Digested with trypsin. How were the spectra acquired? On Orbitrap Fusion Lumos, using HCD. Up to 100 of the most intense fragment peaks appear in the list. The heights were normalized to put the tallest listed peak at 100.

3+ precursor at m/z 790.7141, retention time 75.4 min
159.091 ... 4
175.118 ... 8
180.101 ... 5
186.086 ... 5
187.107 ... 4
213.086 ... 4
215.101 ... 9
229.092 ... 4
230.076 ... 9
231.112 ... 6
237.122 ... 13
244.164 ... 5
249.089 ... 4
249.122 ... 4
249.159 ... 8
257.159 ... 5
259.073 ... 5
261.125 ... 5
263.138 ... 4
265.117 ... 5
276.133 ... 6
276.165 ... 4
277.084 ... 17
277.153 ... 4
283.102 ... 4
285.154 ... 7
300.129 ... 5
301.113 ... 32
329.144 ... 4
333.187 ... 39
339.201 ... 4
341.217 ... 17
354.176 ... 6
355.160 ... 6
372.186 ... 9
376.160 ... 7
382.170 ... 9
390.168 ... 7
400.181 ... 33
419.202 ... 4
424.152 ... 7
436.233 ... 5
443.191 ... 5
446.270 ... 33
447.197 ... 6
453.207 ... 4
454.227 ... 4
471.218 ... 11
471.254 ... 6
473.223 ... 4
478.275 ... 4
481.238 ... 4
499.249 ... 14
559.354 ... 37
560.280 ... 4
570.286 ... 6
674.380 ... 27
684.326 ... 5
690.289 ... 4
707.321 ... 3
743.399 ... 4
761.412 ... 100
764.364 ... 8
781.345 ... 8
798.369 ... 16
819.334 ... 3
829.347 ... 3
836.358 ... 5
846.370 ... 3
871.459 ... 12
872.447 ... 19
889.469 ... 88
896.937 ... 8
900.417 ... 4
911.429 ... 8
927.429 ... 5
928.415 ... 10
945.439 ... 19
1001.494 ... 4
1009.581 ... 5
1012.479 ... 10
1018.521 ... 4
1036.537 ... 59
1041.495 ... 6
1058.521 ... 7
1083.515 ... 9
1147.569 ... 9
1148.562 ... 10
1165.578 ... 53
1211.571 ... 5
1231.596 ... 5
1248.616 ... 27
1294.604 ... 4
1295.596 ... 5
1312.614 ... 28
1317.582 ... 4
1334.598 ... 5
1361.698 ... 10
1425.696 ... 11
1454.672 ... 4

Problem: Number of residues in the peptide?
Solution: Residues: 22.

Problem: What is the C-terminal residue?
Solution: R = arginine.

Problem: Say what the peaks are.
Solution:
y(1) +R 175.118
y(2) +T 276.165
y(3) +G 333.187
y(4) +L 446.270
y(5) +I 559.354
y(6) +D 674.380
y(7) +S 761.412
y(8) +Q 889.469
y(9) +F 1036.537
y(10) +Q[Deamidated] 1165.578
y(11) +M[Oxidation] 1312.614
y(12) +L 1425.696
b(2) +VD 215.101
b(4) +GG 329.144
b(5) +A 400.181
b(6) +V 499.249
b(7) +A 570.286
b(8) +N 684.326
b(9) +N 798.369
b(10) +F 945.439
b(11) +L 1058.521
b(13) +M[Oxidation]Q[Deamidated] 1334.598
y(7)-H2O 743.399
y(8)-H2O 871.459
y(8)-NH3 872.447
y(8)-H2O(2+) 436.233
y(9)-H2O 1018.521
y(10)-H2O 1147.569
y(10)-NH3 1148.562
y(11)-CH4SO 1248.616
y(11)-H2O 1294.604
y(11)-NH3 1295.596
y(12)-CH4SO 1361.698
b(5)-H2O 382.170
b(6)-H2O 481.238
b(9)-NH3 781.345
b(10)-H2O 927.429
b(10)-NH3 928.415
b(11)-NH3 1041.495
b(13)-NH3 1317.582
a(2) 187.107
a(5) 372.186
a(6) 471.254
int AN 186.086
int NN 229.092
int DGG 230.076
int M[Oxidation]Q[Deamidated]-CO 249.089
int LM[Oxidation] 261.125
int FQ 276.133
int M[Oxidation]Q[Deamidated] 277.084
int VAN 285.154
int ANN 300.129
int DGGA 301.113
int NNF 376.160
int LM[Oxidation]Q[Deamidated] 390.168
int M[Oxidation]Q[Deamidated]F 424.152
int ANNF 447.197

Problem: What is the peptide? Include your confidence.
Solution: VDGGAVANNFLM[Oxidation]Q[Deamidated]FQSDILGTR [high]

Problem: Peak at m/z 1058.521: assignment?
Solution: The ion b(11) accounts for m/z 1058.521: the first 11 residues (VDGGAVANNFL), charge 1+.

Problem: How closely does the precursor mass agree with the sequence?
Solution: Since the calculated m/z is 790.7180, the error works out to -4.9 ppm.

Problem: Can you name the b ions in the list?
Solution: b2, b4, b5, b6, b7, b8, b9, b10, b11 and b13.